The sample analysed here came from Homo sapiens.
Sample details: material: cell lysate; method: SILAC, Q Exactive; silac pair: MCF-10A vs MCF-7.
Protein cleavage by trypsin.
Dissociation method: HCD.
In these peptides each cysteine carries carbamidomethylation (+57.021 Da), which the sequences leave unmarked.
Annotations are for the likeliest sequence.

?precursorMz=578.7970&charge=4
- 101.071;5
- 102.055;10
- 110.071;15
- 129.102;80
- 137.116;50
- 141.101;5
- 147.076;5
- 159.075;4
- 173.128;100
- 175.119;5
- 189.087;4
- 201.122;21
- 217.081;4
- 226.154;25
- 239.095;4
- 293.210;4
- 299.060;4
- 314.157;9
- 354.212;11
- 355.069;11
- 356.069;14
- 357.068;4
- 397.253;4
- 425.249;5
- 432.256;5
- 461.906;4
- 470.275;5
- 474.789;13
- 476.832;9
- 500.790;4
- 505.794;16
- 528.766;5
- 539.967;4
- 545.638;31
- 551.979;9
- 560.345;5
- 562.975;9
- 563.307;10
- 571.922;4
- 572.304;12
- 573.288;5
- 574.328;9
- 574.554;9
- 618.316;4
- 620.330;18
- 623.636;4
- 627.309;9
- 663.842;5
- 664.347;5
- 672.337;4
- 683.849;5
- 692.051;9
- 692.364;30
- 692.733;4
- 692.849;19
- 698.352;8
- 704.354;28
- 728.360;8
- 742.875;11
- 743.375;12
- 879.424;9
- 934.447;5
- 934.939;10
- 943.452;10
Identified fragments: 175.119 y1, 432.256 y4, 560.345 y5, 470.275 y8^2, 505.794 y9^2, 563.307 y10^2, 620.330 y11^2, 663.842 y12^2, 692.364 y13^2, 461.906 y13^3, 742.875 y14^2, 879.424 y17^2, 943.452 y18^2, 704.354 y20^3, 201.122 b2, 627.309 b18^3, 683.849 y13-17^2, 934.447 y18-18^2, 934.939 y18-17^2, 173.128 a2, 159.075 internal-AS, 189.087 internal-DT-28, 217.081 internal-DT, 226.154 internal-PK, 354.212 internal-PKQ, 425.249 internal-PKQA, 101.071 Q immonium, 110.071 H immonium, 664.347 y12^2+i, 743.375 y14^2+i
Peptide call: SLPKQASDTGSNDAHNKKAVSR with an M+1 precursor, probability 90%
Monoisotopic mass: 2310.1676 Da
Share of listed intensity explained: 51%
Protein match: Calpastatin (CAST, P20810)
Position in protein: 65-86
Taxon: Homo sapiens
Measured neutral mass: 2311.159 Da (M+1 peak)